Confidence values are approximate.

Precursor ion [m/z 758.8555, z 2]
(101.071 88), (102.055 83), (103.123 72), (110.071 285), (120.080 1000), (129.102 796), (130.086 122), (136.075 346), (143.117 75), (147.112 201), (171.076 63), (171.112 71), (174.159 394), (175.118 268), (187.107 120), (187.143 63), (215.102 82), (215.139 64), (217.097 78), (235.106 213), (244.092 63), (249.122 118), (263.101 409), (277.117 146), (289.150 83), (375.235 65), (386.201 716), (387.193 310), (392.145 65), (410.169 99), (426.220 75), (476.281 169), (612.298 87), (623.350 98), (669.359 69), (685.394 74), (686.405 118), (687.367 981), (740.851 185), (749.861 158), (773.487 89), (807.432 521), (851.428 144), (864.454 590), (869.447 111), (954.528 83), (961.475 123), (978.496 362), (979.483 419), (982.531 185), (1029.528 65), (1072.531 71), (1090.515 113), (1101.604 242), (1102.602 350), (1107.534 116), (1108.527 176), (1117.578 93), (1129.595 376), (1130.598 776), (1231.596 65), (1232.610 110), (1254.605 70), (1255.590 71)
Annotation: Imm-F at 120.080 | y8 at 864.454 | y7 at 807.432 | b2 at 263.101 | y9 at 978.496 | y1 at 175.118 | a2 at 235.106 | y4 at 476.281 | y9-NH3 at 961.475 | y10 at 1107.534 | y10-NH3 at 1090.515 | b3 at 410.169 | y5 at 623.350 | Imm-E at 102.055 | y11 at 1254.605 | internal DFE at 392.145 | y3 at 375.235
Peptide: FDFENGPSFTTVR
How sure: 0.99
Theoretical neutral mass: 1515.6994 Da
Mass error: -2.0 ppm
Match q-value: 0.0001
Protein: Transcription antitermination protein RfaH (rfaH, Q9KTB3)
Protein positions: 59-71
Residues the ladder does not order: F1-D2, P7-S8, T11-V12

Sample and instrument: Origin (species): Vibrio cholerae O1 biovar El Tor str. N16961. Conditions of this sample: material: cell lysate immunoprecipitate; genotype: wild type with SPA-tagged vcdP over-expression plasmid; treatment: anti-FLAG pull-down; medium: LB; time: mid-log phase. Cleavage enzyme: trypsin. Spectra from Q Exactive Plus, fragmentation method HCD.